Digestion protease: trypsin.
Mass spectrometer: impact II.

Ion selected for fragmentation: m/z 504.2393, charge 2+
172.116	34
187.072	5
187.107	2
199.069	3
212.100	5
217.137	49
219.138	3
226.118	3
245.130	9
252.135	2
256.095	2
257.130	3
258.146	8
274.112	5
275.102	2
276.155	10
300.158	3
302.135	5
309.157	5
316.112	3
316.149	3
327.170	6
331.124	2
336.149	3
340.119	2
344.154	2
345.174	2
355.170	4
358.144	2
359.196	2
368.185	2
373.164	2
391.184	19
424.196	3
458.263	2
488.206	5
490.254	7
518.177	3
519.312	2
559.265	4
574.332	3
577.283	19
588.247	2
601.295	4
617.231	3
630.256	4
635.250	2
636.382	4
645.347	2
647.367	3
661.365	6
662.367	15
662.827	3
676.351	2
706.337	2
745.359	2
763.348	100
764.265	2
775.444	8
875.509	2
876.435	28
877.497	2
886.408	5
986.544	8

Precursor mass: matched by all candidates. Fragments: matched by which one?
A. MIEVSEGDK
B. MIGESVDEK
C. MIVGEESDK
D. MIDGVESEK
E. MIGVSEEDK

Option B, MIGESVDEK. How many b and y ions does each candidate match? 3 for A, 8 for B, 3 for C, 4 for D and 5 for E.

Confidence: 99%
Fragment ions: internal-GE = 187.072, internal-SV = 187.107, a2+ = 217.137, b2+ = 245.130, y2-H2O+ = 258.146, y2+ = 276.155, internal-IGE = 300.158, internal-SVD = 302.135, internal-ESV = 316.149, y3+ = 391.184, y4+ = 490.254, y5-H2O+ = 559.265, y5+ = 577.283, y6+ = 706.337, y7+ = 763.348, y8+ = 876.435